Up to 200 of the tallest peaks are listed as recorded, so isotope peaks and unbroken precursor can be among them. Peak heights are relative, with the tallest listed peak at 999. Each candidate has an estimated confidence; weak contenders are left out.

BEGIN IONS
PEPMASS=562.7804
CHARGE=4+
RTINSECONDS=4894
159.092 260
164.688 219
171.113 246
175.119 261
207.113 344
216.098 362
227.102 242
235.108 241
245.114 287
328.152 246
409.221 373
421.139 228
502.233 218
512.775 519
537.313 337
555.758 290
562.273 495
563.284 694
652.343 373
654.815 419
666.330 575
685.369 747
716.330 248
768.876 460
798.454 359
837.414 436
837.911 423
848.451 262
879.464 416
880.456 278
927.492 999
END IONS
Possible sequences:
1. FSQVLHDIGENEGGIDKFSR - good
Formula: C98H150N28O33
Theoretical neutral mass: 2247.0920 Da
Error: +0.2 ppm
Share of listed intensity explained: 34%
Observed mass: 2247.092 Da
Marked peaks: 175.119 = y1; 409.221 = y3; 537.313 = y4; 652.343 = y5; 879.464 = y8; 654.815 = y12++; 768.876 = y14++; 837.414 = y15++; 235.108 = b2; 207.113 = a2; 837.911 = y15++ iso1

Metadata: Source organism: Mus musculus. Enzyme: trypsin. Recorded with HCD fragmentation (instrument: Orbitrap Exploris 480).